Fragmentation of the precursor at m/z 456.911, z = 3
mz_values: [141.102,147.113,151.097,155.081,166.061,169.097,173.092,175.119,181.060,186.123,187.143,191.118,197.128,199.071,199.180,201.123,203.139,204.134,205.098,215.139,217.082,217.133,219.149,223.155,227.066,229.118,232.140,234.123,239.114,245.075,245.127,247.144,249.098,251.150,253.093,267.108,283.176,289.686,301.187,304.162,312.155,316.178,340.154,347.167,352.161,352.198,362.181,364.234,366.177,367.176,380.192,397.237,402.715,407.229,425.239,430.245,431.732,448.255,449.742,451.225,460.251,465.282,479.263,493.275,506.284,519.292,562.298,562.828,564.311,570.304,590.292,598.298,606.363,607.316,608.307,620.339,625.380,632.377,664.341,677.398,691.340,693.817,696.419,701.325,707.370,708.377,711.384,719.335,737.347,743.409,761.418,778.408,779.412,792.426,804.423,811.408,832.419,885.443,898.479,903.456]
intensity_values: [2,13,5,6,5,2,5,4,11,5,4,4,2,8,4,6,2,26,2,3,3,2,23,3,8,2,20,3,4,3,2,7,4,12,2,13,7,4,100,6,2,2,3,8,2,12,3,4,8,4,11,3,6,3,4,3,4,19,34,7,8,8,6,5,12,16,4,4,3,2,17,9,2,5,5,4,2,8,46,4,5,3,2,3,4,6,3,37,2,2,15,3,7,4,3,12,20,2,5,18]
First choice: EDLIHEIAFPGK
Assignment confidence: high
Protein match: Ribosomal protein uL30-like (RPL7L1, Q6DKI1)
Position in protein: 195-206
Organism: Homo sapiens
Neutral mass: 1367.711 Da
Residues whose order the peaks leave open: none
Explained peaks:
301.187,y3
719.335,b6-H2O
449.742,y8^2
204.134,y2
832.419,b7-H2O
448.255,y4
903.456,b8-H2O
590.292,b5-H2O
519.292,y5
761.418,y7
267.108,internal-HE
147.113,y1
251.150,internal-IH
506.284,y9^2
380.192,internal-IHE
632.377,y6
227.066,b2-H2O
283.176,y3-H2O
201.123,internal-DL-CO
479.263,internal-DLIH
155.081,internal-PG
151.097,y3^2
898.479,y8
186.123,y2-H2O
493.275,internal-LIHE
608.307,b5
364.234,internal-LIH
249.098,internal-HE-H2O
620.339,y11^2
239.114,internal-HE-CO
562.828,y10^2
362.181,internal-IHE-H2O
223.155,internal-IH-CO
430.245,y4-H2O
245.075,b2
217.082,a2
340.154,b3-H2O
229.118,internal-DL
743.409,y7-H2O
245.127,internal-FP
217.133,internal-FP-CO
737.347,b6

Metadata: The analysed material came from Homo sapiens. Method used for fragmentation: HCD.